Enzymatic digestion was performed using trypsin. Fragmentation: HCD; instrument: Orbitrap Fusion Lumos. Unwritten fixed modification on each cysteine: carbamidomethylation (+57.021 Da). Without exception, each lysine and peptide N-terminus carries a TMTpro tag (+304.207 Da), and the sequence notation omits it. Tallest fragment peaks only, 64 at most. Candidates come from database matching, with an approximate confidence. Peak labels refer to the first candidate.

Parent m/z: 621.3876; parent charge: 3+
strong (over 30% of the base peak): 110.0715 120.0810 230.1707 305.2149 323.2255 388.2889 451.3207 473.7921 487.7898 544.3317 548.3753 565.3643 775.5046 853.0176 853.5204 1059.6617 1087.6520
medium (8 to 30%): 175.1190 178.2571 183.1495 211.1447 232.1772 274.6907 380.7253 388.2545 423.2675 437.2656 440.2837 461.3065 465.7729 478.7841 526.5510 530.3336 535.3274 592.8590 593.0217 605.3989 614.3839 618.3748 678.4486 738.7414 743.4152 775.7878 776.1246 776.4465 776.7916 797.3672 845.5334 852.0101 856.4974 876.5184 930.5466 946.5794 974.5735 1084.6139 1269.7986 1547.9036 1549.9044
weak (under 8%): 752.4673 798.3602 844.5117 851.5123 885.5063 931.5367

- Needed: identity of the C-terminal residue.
  K (lysine).

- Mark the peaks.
  451.3207	y1
565.3643	y2
678.4486	y3
775.5046	y4
388.2545	y4^2+
380.7253	b4^2+
437.2656	b5^2+
974.5735	b6
487.7898	b6^2+
1087.6520	b7
544.3317	b7^2+
592.8590	b8^2+
743.4152	b4-NH3
856.4974	b5-NH3
478.7841	b6-H2O^2+
535.3274	b7-H2O^2+
946.5794	a6
1059.6617	a7
305.2149	intact tag

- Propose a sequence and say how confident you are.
  * RQGNLTLPLNK	0.99

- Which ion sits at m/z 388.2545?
  The peak at m/z 388.2545 is y4^2+: the last 4 residues (PLNK), charge 2+.

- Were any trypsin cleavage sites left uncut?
  The chain stayed uncut after R1, which makes 1.

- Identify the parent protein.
  NAD kinase 2, mitochondrial (Nadk2, Q8C5H8), residues 350 to 360.

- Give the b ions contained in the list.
  b4, b5, b6, b7 and b8.